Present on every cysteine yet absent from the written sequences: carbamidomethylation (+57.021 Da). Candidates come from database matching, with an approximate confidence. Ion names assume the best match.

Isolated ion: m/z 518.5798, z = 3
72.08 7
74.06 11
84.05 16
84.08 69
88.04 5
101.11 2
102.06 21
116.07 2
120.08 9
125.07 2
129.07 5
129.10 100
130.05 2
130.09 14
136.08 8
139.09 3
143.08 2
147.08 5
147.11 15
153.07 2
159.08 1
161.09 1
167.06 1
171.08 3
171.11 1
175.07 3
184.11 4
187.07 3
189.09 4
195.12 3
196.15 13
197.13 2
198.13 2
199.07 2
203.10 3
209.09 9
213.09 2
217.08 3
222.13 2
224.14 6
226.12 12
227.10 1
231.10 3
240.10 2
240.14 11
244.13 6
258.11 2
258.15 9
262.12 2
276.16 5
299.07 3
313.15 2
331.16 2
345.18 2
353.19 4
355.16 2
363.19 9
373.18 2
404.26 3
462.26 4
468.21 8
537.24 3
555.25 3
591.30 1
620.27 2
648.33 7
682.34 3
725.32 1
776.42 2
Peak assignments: {"Imm-V": 72.08, "y1++": 74.06, "Imm-E-H2O": 84.05, "Imm-K-NH3": 84.08, "Imm-K": 101.11, "a1": 102.06, "Imm-F": 120.08, "y1-H2O": 129.10, "y1-NH3": 130.09, "y1": 147.11, "a2": 231.10, "y2-H2O": 258.15, "y2": 276.16, "y3-H2O": 345.18, "internal N[Deamidated]EK-H2O": 355.16, "y3": 363.19, "internal N[Deamidated]EK": 373.18, "y4": 462.26, "y5": 591.30, "y6": 648.33, "y7": 776.42}
Sequence: EEKFN[Deamidated]EKGEVSEK
Estimated confidence: likely, 65%
Could also be: EEKFNEKGEVSEK with an M+1 precursor, long shot, 30%
The extra dalton could be deamidation or an isotope peak.
Neutral mass: 1552.718 Da

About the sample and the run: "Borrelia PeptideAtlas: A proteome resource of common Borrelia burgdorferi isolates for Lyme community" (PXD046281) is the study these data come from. Species sampled: Borreliella burgdorferi. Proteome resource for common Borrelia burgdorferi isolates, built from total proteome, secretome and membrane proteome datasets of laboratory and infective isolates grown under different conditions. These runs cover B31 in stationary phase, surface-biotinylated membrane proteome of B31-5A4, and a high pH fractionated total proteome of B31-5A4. Conditions of this sample: strain: B31; time: stationary phase; method: Q Exactive.